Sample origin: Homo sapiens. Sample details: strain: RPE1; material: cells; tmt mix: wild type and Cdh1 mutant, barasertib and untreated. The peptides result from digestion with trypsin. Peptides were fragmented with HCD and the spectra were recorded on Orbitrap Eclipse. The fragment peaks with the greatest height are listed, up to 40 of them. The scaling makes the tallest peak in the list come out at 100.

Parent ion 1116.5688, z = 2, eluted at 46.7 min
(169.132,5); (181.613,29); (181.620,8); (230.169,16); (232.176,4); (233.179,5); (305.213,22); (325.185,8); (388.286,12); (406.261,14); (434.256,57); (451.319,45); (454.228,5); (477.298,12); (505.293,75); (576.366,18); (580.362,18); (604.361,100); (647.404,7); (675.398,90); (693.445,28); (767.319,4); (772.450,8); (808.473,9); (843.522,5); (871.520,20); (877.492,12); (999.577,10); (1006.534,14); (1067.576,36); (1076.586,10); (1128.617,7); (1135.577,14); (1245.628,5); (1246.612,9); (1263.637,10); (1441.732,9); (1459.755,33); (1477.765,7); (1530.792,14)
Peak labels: tag ion (305.213), int. PVQ (325.185), a1 (406.261), b1 (434.256), y1 (451.319), int. PVQE (454.228), a2 (477.298), b2 (505.293), a3 (576.366), y2 (580.362), b3 (604.361), a4 (647.404), b4 (675.398), y3 (693.445), b5 (772.450), y4 (808.473), a6 (843.522), b6 (871.520), y5-H3PO4 (877.492), b7 (999.577), y6-H3PO4 (1006.534), precursor-H3PO4(2+) (1067.576), b8 (1128.617), y7-H3PO4 (1135.577), y8-H3PO4 (1263.637), y10-H3PO4 (1459.755), y11-H3PO4 (1530.792)
Candidate sequences:
1. [TMTpro]-EAVAPVQEES[Phospho]DLEK[TMTpro] [0.99]
Molecular formula: C81[13C]14H157N18[15N]4O36P
Error: +0.5 ppm
Share of listed intensity explained: 85%
Backbone bonds with an ion: 12 of 13
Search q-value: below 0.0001
Source protein: Cytoplasmic dynein 1 intermediate chain 2 (DYNC1I2, Q13409)
Position in protein: 42-55
Taxon: Homo sapiens